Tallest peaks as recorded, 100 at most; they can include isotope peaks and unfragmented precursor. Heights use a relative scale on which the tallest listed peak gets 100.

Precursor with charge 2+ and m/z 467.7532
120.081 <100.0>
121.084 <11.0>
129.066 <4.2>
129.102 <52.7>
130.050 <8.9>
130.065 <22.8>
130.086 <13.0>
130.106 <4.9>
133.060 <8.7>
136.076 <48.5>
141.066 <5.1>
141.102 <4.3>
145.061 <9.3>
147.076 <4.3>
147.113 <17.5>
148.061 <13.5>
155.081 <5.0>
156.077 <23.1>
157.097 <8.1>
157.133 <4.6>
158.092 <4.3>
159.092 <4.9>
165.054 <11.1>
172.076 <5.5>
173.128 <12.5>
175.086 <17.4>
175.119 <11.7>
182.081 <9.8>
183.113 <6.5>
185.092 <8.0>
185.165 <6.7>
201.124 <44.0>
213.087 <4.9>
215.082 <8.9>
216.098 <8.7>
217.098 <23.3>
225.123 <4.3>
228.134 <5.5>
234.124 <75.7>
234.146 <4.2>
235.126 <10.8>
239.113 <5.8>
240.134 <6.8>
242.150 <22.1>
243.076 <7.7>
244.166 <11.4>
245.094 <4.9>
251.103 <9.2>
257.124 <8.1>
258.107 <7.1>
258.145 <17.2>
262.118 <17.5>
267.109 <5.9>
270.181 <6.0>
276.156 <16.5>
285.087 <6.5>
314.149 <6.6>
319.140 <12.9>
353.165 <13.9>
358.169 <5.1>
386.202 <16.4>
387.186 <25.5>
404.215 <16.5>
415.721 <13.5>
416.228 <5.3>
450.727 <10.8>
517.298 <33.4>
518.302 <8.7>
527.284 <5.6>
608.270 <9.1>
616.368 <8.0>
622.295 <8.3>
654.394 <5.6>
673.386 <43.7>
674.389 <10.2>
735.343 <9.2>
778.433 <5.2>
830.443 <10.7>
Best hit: NFGVIQEK (99%)
Modified residues: none | Calculated monoisotopic mass: 933.4920 Da | Precursor error: -0.1 ppm | Bond coverage: 6 of 7 | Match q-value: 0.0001 | Specificity: one end was not made by the enzyme
Annotation:
120.081,immonium F
121.084,immonium F isotope
129.102,y(1)-H2O+
130.086,y(1)-NH3+
147.113,y(1)+
157.097,int GV
234.124,a(2)+
235.126,a(2)+ isotope
242.150,int IQ
245.094,b(2)-NH3+
258.107,int QE
258.145,y(2)-H2O+
262.118,b(2)+
270.181,int GVI
276.156,y(2)+
319.140,b(3)+
386.202,y(3)-H2O+
387.186,y(3)-NH3+
404.215,y(3)+
517.298,y(4)+
518.302,y(4)+ isotope
616.368,y(5)+
673.386,y(6)+
674.389,y(6)+ isotope

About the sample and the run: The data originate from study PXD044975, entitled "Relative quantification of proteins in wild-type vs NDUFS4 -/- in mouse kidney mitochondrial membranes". The biological source of the sample is Mus musculus. Conditions of this sample: material: kidney mitochondrial membranes; genotype: Ndufs4 knockout (-/-); health: Leigh syndrome model; time: age 4-5 weeks. The protease here was trypsin. For these measurements the instrument was Q Exactive HF and fragmentation was done by HCD.